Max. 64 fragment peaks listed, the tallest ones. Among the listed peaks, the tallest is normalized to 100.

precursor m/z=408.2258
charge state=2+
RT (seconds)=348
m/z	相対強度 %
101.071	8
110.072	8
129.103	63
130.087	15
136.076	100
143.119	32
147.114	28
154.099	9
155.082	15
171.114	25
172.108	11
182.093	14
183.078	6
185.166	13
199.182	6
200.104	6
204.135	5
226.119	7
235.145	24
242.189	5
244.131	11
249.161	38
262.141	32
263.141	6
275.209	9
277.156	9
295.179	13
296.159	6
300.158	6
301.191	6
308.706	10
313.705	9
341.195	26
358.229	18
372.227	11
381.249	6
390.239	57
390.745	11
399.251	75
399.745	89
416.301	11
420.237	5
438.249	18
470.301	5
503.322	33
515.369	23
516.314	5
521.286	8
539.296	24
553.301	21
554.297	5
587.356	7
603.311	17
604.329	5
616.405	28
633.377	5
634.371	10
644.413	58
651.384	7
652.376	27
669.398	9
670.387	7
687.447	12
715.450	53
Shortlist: {"YLTPHGK": "99%"}
Mods: none
Calculated mass: 814.4337 Da
Share of listed intensity explained: 31%
Protein match: nitrate reductase (quinone) (DEACI_1355, A0A8S0WF62)
Position in protein: 1081-1087
Species: Acididesulfobacillus acetoxydans
Observed mass: 814.437 Da
Stretches of unproven order: none
What each peak is: 110.07 -> H immonium | 129.10 -> y1-18 | 130.09 -> y1-17 | 136.08 -> Y immonium | 147.11 -> y1 | 204.14 -> y2 | 249.16 -> a2 | 277.16 -> b2 | 341.20 -> y3 | 420.24 -> y4-18 | 438.25 -> y4 | 521.29 -> y5-18 | 539.30 -> y5 | 634.37 -> y6-18 | 652.38 -> y6

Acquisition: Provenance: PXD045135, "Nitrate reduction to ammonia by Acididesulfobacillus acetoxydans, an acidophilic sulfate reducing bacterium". Source organism: Acididesulfobacillus acetoxydans. The peptides result from digestion with trypsin. How were the spectra acquired? On Orbitrap Exploris 480, using HCD.